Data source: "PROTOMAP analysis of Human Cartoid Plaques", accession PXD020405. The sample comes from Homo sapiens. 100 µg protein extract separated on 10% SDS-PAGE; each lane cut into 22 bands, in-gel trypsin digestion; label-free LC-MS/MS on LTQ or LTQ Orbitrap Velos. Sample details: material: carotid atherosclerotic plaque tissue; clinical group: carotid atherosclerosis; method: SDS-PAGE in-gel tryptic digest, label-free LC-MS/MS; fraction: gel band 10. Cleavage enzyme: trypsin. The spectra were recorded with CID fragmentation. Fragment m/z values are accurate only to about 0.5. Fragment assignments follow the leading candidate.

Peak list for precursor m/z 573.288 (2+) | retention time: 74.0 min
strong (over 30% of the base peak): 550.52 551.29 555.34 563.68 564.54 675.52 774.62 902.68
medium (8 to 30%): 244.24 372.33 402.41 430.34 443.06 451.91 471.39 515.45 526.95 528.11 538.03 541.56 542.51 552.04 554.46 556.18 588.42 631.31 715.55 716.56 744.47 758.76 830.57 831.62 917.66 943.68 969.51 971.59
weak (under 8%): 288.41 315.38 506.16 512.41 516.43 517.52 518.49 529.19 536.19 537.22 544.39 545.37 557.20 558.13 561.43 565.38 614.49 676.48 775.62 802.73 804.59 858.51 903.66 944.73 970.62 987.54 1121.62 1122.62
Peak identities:
mz,ion
288.41,y2 +LR
402.41,y3 +N
515.45,y4 +I
675.52,y5 +C[Carbamidomethyl]
774.62,y6 +V
902.68,y7 +Q
451.91,y7(2+)
538.03,y8(2+) +D[Carbamidomethyl]
244.24,b2 +AD[Carbamidomethyl]
372.33,b3 +Q
471.39,b4 +V
631.31,b5 +C[Carbamidomethyl]
744.47,b6 +I
858.51,b7 +N
971.59,b8 +L
614.49,b5-17
830.57,a7
516.43,y4+i
676.48,y5+i
775.62,y6+i
903.66,y7+i
Match: AD[Carbamidomethyl]QVC[Carbamidomethyl]INLR, outside chance, 25%; [Carbamidomethyl]-ADQVC[Carbamidomethyl]INLR, outside chance, 15%
Too few site-determining ions to place the modification firmly.